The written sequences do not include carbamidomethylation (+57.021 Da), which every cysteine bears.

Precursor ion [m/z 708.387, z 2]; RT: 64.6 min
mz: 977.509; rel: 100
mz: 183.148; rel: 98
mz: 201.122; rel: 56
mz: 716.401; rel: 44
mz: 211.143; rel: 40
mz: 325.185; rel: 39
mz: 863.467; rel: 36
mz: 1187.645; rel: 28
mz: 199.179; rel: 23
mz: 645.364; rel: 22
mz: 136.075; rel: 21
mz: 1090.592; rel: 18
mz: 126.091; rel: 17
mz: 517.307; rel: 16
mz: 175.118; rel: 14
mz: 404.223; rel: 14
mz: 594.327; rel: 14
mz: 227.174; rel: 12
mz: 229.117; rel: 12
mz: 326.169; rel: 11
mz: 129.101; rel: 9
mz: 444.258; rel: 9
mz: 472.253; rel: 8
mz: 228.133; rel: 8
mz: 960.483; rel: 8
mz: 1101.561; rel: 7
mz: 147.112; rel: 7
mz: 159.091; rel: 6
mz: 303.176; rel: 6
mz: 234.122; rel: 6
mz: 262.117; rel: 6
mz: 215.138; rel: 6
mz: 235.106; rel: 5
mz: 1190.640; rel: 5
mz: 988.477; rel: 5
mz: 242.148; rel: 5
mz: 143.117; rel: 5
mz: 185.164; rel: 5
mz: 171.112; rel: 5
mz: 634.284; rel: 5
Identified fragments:
| m/z | ion |
|---|---|
| 175.12 | y(1)+ |
| 183.15 | internal IP-CO |
| 201.12 | a(2)+ |
| 211.14 | internal IP |
| 215.14 | internal LT |
| 228.13 | internal IN |
| 229.12 | b(2)+ |
| 234.12 | internal NF-CO |
| 242.15 | internal QL |
| 262.12 | internal NF |
| 303.18 | y(2)+ |
| 325.19 | internal PIN |
| 326.17 | b(3)+ |
| 404.22 | y(3)+ |
| 472.25 | internal PINF |
| 517.31 | y(4)+ |
| 594.33 | y(10)++ |
| 645.36 | y(5)+ |
| 716.40 | y(6)+ |
| 863.47 | y(7)+ |
| 960.48 | y(8)-NH3+ |
| 977.51 | y(8)+ |
| 1090.59 | y(9)+ |
| 1187.65 | y(10)+ |
Proposed peptide: DIPINFAQLTQR
Probability correct: 99%
PTMs: none
Elemental formula: C63H102N18O19
Bonds covered: 10 of 11
Observed mass: 1414.759 Da
Stretches of unproven order: D1-I2

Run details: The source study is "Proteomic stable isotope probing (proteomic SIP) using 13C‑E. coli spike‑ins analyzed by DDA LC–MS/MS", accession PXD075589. Recorded for this sample: organism: mouse gut microbiome with Escherichia coli spike-in; material: feces peptides spiked with E. coli peptides; treatment: 13C-labeled E. coli peptide spike-in; dose: 50 atom% 13C. The protein sample was treated with trypsin for digestion. The instrument was Orbitrap Fusion, and the fragmentation method was HCD.